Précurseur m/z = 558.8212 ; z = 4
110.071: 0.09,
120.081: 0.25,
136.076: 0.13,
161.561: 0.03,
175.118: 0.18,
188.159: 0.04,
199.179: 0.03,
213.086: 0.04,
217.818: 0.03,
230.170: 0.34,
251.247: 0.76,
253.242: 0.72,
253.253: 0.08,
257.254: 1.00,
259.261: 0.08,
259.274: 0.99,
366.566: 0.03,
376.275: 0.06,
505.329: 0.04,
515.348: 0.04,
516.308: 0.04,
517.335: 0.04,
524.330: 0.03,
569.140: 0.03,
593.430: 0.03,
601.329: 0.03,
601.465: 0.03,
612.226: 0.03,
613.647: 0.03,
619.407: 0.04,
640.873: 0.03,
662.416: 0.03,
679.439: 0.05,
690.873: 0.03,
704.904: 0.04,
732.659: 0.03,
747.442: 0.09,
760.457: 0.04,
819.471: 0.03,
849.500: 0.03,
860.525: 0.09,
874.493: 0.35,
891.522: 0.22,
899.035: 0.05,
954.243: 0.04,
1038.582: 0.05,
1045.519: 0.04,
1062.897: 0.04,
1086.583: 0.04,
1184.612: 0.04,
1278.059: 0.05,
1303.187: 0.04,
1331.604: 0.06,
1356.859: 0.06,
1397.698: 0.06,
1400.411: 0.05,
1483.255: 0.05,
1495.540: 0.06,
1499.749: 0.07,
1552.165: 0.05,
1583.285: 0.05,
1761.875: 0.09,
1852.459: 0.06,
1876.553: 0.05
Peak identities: 175.118 = y1 +R, 679.439 = y3 +FK[TMT6plex], 891.522 = y5 +PD, 1038.582 = y6 +F, 601.329 = y7++ +Y, 516.308 = b5++, 515.348 = y2-NH3, 662.416 = y3-NH3, 874.493 = y5-NH3, 120.081 = imm(F), 136.076 = imm(Y), 230.170 = cleaved tag
Putative peptide: [TMT6plex]-SK[TMT6plex]LEDYFPDFK[TMT6plex]R
Match confidence: 90%
Modifications: a TMT 6/10/11-plex tag on the N-terminus, a TMT 6/10/11-plex tag on K2 and a TMT 6/10/11-plex tag on K11; Chemical formula: C96[13C]12H165N20[15N]3O27; Calculated monoisotopic mass: 2231.2559 Da; Bond coverage: 5 of 11; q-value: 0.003; Taxon: Mytilus galloprovincialis; Stretches of unproven order: S1-D5, P8-D9, F10-K11

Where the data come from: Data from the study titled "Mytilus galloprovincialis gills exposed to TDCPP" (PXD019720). Derived from Mytilus galloprovincialis. Cleaved with trypsin. Which instrument? LTQ Orbitrap Elite.